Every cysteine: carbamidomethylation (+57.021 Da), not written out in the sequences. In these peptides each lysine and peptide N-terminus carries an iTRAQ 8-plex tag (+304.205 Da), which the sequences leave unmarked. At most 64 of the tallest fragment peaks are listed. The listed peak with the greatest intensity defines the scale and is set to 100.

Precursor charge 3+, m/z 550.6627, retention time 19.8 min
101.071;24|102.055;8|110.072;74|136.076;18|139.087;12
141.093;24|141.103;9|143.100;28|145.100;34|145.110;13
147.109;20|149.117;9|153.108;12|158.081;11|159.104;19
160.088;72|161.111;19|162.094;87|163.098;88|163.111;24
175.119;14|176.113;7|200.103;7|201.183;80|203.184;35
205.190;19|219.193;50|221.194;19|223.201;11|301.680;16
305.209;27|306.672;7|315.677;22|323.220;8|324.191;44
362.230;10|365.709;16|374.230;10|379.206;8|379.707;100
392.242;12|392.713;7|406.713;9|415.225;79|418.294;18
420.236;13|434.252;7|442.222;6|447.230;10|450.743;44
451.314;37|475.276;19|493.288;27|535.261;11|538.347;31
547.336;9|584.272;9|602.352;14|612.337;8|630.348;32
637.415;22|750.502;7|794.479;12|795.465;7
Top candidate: STHQAAIVSK
Estimated probability: 99%
Modifications: only the fixed ones
Share of listed intensity explained: 38%
Protein: Caldesmon (CALD1, Q05682)
Measured neutral mass: 1648.966 Da
Order not fixed by the main ion series: none
Ion assignments:
451.314  y1
538.347  y2
637.415  y3
750.502  y4
392.242  b1
493.288  b2
630.348  b3
315.677  b3(2+)
379.707  b4(2+)
415.225  b5(2+)
450.743  b6(2+)
475.276  b2-H2O
612.337  b3-H2O
306.672  b3-H2O(2+)
406.713  b5-NH3(2+)
602.352  a3
101.071  imm(Q)
110.072  imm(H)
305.209  tag ion

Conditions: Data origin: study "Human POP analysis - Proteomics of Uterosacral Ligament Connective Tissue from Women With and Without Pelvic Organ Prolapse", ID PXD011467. The sample under study is from Homo sapiens. Recorded for this sample: material: uterosacral ligament connective tissue. Digest: trypsin. For these measurements the instrument was Q Exactive.